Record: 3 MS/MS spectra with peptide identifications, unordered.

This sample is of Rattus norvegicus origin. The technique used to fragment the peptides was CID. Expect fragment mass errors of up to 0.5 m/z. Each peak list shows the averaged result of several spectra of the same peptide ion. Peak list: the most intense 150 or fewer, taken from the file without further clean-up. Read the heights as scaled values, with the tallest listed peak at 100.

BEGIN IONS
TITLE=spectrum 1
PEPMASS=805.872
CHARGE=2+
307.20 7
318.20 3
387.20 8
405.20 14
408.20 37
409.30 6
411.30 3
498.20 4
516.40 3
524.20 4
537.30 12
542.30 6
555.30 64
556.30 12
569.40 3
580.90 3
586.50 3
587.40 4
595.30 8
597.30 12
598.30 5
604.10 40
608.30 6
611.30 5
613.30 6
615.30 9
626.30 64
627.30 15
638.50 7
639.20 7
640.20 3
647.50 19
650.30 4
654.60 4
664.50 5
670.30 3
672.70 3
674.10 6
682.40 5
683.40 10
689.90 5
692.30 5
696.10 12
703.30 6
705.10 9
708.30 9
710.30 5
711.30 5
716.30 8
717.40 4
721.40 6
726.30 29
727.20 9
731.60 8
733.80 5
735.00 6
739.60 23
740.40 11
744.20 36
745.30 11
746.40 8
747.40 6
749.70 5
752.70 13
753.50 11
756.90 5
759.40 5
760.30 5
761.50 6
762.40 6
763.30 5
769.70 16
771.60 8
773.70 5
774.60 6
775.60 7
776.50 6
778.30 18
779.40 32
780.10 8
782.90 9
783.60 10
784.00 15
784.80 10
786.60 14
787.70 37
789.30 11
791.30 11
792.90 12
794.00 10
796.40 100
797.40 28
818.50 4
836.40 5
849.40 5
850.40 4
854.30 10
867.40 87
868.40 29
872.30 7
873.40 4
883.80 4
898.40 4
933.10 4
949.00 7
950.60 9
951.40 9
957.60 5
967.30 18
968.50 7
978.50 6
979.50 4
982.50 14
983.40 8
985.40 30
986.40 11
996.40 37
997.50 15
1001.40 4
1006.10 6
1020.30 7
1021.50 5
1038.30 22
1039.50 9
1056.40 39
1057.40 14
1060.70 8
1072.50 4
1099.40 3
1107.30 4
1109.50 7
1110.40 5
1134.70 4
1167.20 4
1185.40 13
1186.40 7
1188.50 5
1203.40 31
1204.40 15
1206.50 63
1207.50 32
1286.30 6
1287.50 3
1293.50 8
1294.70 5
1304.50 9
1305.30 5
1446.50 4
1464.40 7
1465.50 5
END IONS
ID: SDDSPLEAGLAFTC[+57.0215]K
Probability: 0.99
Explained peaks: 307.20 y2, 318.20 b3, 405.20 b4, 408.20 y3, 409.30 y3 isotope, 555.30 y4, 556.30 y4 isotope, 597.30 b6-H2O, 598.30 b6-H2O isotope, 604.10 y11++, 608.30 y5-H2O, 615.30 b6, 626.30 y5, 627.30 y5 isotope, 647.50 y12++, 705.10 y13++, 716.30 a7, 721.40 y6-H2O, 726.30 b7-H2O, 727.20 b7-H2O isotope, 744.20 b7, 745.30 b7 isotope, 796.40 y7, 797.40 y7 isotope, 849.40 y8-H2O, 854.30 b9-H2O, 867.40 y8, 868.40 y8 isotope, 872.30 b9, 873.40 b9 isotope, 967.30 b10-H2O, 978.50 y9-H2O, 985.40 b10, 986.40 b10 isotope, 996.40 y9, 997.50 y9 isotope, 1056.40 b11, 1057.40 b11 isotope, 1109.50 y10, 1110.40 y10 isotope, 1203.40 b12, 1204.40 b12 isotope, 1206.50 y11, 1207.50 y11 isotope, 1293.50 y12, 1294.70 y12 isotope, 1304.50 b13, 1305.30 b13 isotope, 1446.50 b14-H2O

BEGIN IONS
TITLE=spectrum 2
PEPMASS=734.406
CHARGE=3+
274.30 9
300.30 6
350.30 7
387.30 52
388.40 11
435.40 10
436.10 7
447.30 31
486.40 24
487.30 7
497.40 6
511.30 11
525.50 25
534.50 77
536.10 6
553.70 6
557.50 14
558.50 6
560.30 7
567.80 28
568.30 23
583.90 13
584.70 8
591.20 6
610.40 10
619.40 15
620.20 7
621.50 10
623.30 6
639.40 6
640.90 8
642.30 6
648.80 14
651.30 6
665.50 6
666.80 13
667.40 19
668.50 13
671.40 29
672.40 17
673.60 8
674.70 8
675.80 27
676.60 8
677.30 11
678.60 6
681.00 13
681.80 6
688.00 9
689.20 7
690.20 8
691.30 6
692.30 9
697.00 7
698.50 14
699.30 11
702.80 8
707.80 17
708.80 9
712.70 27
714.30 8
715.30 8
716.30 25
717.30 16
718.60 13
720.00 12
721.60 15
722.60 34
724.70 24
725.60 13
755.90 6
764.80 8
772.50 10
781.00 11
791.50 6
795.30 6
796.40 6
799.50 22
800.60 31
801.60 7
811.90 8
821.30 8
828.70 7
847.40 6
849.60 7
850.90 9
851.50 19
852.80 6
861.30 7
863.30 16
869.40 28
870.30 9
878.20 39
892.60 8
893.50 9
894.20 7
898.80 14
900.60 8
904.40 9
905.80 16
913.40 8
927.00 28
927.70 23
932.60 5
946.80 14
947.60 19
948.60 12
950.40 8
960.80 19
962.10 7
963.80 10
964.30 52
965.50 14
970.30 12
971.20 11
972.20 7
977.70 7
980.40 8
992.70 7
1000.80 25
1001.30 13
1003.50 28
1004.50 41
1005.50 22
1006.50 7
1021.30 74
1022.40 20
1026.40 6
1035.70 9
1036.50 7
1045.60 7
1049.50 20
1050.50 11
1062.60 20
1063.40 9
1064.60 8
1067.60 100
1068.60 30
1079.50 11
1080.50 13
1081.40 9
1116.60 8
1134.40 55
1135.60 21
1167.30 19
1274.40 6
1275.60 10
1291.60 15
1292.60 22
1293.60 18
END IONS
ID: VYLSC[+57.0215]EVIGIPTPVLIWNK
Probability: 0.99
Explained peaks: 447.30 y3, 511.30 b9++, 534.50 y9++, 560.30 y4, 567.80 b10++, 619.40 y11++, 623.30 b5, 666.80 b12++ or y12-H2O++, 675.80 y12++, 715.30 b13++, 764.80 b14++, 772.50 y6, 869.40 y7, 870.30 y7 isotope, 878.20 b16++, 913.40 y16++, 964.30 b8, 970.30 y8 or y17++, 1021.30 b9, 1022.40 b9 isotope, 1067.60 y9, 1068.60 y9 isotope, 1134.40 b10, 1135.60 b10 isotope

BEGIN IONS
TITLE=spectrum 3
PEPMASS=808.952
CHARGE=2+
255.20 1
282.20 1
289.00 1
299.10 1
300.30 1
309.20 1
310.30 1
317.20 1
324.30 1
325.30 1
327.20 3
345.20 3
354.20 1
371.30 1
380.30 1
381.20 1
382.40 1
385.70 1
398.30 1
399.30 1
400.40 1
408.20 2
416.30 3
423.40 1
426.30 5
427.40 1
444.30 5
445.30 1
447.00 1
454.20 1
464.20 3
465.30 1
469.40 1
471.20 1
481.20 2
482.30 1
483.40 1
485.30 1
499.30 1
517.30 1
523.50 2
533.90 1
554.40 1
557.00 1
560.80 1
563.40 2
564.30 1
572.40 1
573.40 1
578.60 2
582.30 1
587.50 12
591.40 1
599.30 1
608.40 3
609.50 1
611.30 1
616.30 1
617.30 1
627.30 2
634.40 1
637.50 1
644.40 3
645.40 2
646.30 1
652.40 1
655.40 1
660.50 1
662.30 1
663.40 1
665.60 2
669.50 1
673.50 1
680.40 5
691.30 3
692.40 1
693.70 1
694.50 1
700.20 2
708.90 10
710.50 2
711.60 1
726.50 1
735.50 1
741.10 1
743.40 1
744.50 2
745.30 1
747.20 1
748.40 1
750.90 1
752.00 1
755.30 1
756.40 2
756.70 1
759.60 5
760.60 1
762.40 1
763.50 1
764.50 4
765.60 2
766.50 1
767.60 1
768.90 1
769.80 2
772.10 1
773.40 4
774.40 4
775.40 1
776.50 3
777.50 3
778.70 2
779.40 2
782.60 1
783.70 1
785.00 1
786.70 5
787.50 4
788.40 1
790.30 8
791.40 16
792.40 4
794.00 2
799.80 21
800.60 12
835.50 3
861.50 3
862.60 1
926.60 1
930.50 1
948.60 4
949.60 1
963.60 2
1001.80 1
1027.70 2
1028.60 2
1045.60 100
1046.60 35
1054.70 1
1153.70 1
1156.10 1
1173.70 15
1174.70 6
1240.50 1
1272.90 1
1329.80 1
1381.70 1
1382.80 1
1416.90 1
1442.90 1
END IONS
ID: VTSGVKPSGLQVSTTR
Probability: 0.99
Explained peaks: 327.20 b4-H2O, 345.20 b4, 416.30 a5, 426.30 b5-H2O, 427.40 b5-H2O isotope, 444.30 b5, 445.30 b5 isotope, 464.20 y4, 465.30 y4 isotope, 587.50 y11++, 665.60 y13++, 691.30 y6, 692.40 y6 isotope, 708.90 y14++, 759.60 y15++, 799.80 parent-H2O++, 861.50 y8, 862.60 y8 isotope, 948.60 y9, 949.60 y9 isotope, 1045.60 y10, 1046.60 y10 isotope, 1173.70 y11, 1174.70 y11 isotope